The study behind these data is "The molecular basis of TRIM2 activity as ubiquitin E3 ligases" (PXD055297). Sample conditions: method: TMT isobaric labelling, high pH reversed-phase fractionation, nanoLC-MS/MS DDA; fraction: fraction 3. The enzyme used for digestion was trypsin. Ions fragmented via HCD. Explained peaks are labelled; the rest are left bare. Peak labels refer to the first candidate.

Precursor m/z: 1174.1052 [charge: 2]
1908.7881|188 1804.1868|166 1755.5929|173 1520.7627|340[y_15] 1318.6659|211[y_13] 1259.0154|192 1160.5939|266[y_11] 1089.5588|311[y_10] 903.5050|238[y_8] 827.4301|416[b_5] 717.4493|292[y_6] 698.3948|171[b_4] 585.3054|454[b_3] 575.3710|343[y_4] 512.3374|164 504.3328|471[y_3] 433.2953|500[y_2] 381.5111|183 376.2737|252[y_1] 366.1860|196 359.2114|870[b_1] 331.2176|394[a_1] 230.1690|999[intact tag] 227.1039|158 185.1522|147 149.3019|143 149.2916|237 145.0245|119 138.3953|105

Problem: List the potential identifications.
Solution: [TMT6plex]-EPELETTGTAGEGEAAAAGK[TMT6plex]
Match confidence: confident
Competing matches: none found

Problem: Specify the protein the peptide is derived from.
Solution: ATP-dependent RNA helicase DDX51 (Ddx51, Q6P9R1, Mus musculus), residues 46 to 65.

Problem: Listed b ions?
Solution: b1, b3, b4 and b5.